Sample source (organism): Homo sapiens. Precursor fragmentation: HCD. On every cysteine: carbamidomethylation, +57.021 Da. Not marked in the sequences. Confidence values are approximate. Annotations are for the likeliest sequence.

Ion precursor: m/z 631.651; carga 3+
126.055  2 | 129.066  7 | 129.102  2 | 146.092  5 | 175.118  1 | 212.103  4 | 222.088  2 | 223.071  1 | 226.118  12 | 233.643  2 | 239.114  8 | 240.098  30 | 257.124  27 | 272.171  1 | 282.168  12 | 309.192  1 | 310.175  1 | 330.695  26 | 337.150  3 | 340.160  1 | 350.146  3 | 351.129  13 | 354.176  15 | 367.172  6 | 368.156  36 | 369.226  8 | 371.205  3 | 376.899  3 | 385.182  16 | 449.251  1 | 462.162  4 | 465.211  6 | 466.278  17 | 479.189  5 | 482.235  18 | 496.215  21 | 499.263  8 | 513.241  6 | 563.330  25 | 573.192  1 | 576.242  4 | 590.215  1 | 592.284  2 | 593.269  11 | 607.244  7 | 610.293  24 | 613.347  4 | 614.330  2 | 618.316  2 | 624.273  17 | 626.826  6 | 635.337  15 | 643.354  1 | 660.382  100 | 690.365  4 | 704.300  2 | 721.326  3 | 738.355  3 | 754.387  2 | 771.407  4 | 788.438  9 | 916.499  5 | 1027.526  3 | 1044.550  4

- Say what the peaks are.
  660.382: y6; 368.156: b3; 240.098: b2; 257.124: internal-QQ; 330.695: y6²⁺; 563.330: y5; 610.293: internal-PQQQQ; 496.215: b4; 482.235: internal-QQQP; 466.278: y4; 624.273: b5; 385.182: internal-QQQ; 635.337: y11²⁺; 354.176: internal-QQP; 351.129: b3-NH3; 226.118: internal-QP; 282.168: y5²⁺; 788.438: y7; 369.226: y3; 607.244: b5-NH3; 626.826: y11-NH3²⁺; 513.241: internal-QQQQ; 479.189: b4-NH3; 916.499: y8; 212.103: a2; 771.407: y7-NH3; 1044.550: y9; 721.326: b6; 1027.526: y9-NH3; 350.146: b3-H2O; 233.643: y4²⁺; 704.300: b6-NH3; 222.088: b2-H2O; 272.171: y2; 643.354: y6-NH3; 175.118: y1; 340.160: a3; 449.251: y4-NH3; 223.071: b2-NH3

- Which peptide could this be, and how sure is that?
  [Gln->pyro-Glu]-QQQQQPQQQQPPPPPR, 99%

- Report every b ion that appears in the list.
  b2, b3, b4, b5 and b6.

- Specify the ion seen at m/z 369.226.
  What appears at m/z 369.226 is y3, namely the last 3 residues (PPR), charge 1+.

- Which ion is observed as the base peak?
  m/z 660.382 is due to y6, that is, the last 6 residues (PPPPPR), charge 1+.

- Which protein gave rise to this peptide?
  H2.0-like homeobox protein (HLX, Q14774), residues 128 to 143.